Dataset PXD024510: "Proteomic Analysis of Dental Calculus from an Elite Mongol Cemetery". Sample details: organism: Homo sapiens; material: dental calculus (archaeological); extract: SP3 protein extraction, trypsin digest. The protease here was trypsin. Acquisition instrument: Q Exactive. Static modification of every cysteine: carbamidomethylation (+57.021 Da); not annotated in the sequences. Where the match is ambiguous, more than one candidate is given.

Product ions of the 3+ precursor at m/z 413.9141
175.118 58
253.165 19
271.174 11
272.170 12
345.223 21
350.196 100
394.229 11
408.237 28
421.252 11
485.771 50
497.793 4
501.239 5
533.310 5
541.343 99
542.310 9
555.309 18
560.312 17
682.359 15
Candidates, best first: {"LRESGRPVVAR": 0.99}
PTMs: none | Molecular formula: C52H94N20O15 | Explained intensity: 89% | Measured neutral mass: 1238.720 Da | Residues whose order the peaks leave open: L1-R2, S4-R6, P7-V8
Matched peaks: 175.118 y1, 253.165 b2-NH3, 271.174 y5++, 345.223 y3, 350.196 b6++, 408.237 precursor-NH3+++, 421.252 y8++, 485.771 y9++, 497.793 b9++, 533.310 b10++, 541.343 y5, 555.309 y10-NH3++, 682.359 b6-NH3